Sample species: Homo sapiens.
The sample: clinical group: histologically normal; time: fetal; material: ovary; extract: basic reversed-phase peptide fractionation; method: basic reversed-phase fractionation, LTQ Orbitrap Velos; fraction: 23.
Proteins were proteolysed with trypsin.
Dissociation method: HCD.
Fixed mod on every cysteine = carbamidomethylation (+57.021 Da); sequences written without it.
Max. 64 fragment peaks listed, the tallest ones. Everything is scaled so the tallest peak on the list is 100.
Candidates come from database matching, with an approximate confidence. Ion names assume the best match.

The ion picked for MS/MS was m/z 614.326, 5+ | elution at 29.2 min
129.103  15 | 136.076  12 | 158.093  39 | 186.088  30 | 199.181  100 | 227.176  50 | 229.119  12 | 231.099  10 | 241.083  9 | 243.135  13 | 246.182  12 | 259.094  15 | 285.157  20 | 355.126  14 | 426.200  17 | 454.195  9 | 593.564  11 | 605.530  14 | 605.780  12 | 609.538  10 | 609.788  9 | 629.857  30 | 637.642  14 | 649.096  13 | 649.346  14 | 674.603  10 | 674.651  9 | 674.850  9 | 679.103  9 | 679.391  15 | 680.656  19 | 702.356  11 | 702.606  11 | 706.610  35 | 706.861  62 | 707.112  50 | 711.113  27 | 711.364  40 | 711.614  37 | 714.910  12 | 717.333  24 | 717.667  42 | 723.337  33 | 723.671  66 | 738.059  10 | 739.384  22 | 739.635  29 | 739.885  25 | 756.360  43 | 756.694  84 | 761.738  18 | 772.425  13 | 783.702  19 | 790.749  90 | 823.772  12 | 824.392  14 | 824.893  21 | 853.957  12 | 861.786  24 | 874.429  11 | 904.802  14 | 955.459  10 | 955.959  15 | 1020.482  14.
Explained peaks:
246.182  y2 +VK
629.857  y12^2
679.391  y13^2 +V
714.910  y14^2 +A
772.425  y15^2 +D
853.957  y16^2 +Y
738.059  y20^3
761.738  y21^3 +A
790.749  y22^3 +S
823.772  y23^3 +V
861.786  y24^3 +N
904.802  y25^3 +E
227.176  b2 +LL
129.103  y1-18
199.181  a2
136.076  imm Y
Assignment: LLEENVSAFKTEYDAVAEKAGKVEAEVK (0.90)
Elemental formula: C136H219N33O47 | Calculated mass: 3066.5761 Da | Protein's organism: Homo sapiens | Observed mass: 3066.594 Da